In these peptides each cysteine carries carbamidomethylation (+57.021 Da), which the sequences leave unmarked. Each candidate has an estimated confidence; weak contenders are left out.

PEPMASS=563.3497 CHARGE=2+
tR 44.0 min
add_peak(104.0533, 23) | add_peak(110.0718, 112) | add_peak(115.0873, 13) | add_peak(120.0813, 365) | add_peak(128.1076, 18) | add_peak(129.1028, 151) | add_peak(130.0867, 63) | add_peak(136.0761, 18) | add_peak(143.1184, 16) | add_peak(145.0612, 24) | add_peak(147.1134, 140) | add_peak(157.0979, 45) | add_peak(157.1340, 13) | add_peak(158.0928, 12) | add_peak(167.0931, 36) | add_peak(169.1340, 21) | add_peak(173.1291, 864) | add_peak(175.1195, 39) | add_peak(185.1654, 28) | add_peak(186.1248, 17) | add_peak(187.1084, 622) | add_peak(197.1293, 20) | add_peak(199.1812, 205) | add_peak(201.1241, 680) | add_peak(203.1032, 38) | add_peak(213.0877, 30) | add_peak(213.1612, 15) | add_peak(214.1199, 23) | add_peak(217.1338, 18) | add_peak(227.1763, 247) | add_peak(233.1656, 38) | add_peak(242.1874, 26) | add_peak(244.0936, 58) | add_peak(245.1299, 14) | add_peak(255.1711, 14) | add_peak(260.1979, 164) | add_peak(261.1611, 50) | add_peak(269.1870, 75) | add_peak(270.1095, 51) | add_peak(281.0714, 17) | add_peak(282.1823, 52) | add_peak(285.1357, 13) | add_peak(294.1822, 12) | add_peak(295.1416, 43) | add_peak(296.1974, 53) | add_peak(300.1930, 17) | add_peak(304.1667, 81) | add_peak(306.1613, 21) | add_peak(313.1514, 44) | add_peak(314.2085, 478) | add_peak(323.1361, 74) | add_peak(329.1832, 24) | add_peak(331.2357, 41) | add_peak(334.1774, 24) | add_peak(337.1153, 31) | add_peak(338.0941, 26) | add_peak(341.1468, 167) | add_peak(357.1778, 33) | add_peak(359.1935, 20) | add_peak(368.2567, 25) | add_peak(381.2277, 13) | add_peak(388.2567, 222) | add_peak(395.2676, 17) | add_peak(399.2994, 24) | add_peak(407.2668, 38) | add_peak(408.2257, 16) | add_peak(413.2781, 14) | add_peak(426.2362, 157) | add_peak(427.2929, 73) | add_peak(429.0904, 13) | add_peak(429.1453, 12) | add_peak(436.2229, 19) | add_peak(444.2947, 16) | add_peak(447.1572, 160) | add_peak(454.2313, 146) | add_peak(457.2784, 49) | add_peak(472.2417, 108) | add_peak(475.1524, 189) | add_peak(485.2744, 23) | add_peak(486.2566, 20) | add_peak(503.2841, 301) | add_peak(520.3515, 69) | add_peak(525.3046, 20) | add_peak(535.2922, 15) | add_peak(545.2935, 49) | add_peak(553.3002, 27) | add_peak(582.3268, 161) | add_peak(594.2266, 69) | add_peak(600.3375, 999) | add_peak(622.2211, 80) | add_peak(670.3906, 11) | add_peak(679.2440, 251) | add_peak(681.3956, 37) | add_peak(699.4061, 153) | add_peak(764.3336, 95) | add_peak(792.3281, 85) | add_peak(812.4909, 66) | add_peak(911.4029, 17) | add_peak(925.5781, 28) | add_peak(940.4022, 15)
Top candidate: SLLLVPN[+0.9840]GALK
Estimated confidence: very strong, 99%
Theoretical neutral mass: 1124.6805 Da
Error: +3.8 ppm
Explained intensity: 58%
Bonds covered: 9 of 10
Protein match: COMM domain-containing protein 7 (COMMD7, Q86VX2)
Location: 74-84
Organism: Homo sapiens
Precursor neutral mass: 1124.685 Da
Ions assigned:
* 600.3375 = y6
* 173.1291 = a2
* 201.1241 = b2
* 314.2085 = b3
* 503.2841 = y5
* 227.1763 = internal-LL
* 388.2567 = y4
* 199.1812 = internal-LL-CO
* 341.1468 = internal-PN[+0.9840]GA
* 260.1979 = y2
* 699.4061 = y7
* 129.1028 = y1-H2O
* 454.2313 = internal-PN[+0.9840]GAL
* 147.1134 = y1
* 427.2929 = b4
* 812.4909 = y8
* 130.0867 = y1-NH3
* 244.0936 = internal-N[+0.9840]GA
* 296.1974 = b3-H2O
* 270.1095 = internal-PN[+0.9840]G
* 331.2357 = y3
* 357.1778 = internal-N[+0.9840]GAL
* 213.0877 = internal-PN[+0.9840]
* 925.5781 = y9
* 185.1654 = internal-LV-CO
* 242.1874 = y2-H2O
* 399.2994 = a4
* 169.1340 = internal-VP-CO
* 486.2566 = y5-NH3
* 197.1293 = internal-VP
* 213.1612 = internal-LV

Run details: Organism: Homo sapiens. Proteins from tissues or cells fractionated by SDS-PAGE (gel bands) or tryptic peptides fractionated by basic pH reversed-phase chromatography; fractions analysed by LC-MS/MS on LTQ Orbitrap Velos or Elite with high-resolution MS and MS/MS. Experimental condition: clinical group: histologically normal; time: adult; material: monocytes; extract: basic reversed-phase peptide fractionation; method: basic reversed-phase fractionation, LTQ Orbitrap Velos; fraction: 16. Proteins were subjected to digestion with trypsin. Spectra were acquired by HCD fragmentation.